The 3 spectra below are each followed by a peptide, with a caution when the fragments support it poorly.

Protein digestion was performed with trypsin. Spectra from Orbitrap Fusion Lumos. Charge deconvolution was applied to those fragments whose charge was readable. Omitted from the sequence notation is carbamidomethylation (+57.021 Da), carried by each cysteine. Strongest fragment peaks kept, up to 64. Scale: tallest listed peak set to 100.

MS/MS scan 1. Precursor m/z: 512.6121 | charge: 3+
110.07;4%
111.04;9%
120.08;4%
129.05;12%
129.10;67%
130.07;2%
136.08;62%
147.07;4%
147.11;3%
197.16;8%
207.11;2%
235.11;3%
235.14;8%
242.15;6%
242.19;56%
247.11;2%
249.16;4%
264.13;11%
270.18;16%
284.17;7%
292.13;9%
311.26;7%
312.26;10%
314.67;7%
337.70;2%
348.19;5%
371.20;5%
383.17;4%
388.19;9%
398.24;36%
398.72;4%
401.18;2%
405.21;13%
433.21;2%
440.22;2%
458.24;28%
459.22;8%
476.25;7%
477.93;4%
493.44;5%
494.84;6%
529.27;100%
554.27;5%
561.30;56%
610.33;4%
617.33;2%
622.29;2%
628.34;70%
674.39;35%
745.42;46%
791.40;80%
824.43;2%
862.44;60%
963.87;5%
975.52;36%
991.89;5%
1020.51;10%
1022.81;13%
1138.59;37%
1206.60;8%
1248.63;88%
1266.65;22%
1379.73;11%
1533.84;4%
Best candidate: GVYRLSDALWLDK [0.90]
Peak assignments:
791.40: b7
129.10: a2
136.08: Imm-Y
862.44: b8
561.30: y4
745.42: y6
975.52: b9
674.39: y5
1379.73: y11
147.11: y1
337.70: y5++

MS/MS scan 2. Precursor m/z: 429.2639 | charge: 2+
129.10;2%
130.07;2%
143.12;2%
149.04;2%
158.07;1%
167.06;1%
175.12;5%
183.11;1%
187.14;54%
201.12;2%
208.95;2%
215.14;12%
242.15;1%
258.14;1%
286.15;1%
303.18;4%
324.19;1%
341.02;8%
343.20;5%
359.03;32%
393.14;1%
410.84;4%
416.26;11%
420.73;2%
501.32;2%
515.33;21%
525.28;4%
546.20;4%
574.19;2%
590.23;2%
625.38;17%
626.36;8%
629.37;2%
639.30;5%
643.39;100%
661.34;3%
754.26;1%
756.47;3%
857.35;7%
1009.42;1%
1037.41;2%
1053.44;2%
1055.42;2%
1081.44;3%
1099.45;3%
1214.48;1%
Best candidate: TIQVLQR [0.95]
Peak assignments:
643.39: y5
187.14: a2
515.33: y4
215.14: b2
416.26: y3
626.36: y5-NH3
343.20: b3
175.12: y1
303.18: y2
756.47: y6
242.15: internal IQ
286.15: y2-NH3

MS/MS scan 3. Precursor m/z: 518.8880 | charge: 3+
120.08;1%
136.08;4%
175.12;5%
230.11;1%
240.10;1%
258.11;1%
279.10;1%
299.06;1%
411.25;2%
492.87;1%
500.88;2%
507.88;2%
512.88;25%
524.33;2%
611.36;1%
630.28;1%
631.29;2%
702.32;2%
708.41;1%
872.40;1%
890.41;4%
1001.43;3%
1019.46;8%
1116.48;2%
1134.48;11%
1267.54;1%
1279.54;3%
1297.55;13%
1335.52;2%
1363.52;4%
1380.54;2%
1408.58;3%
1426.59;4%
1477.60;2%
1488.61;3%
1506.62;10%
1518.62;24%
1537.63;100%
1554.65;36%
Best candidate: none found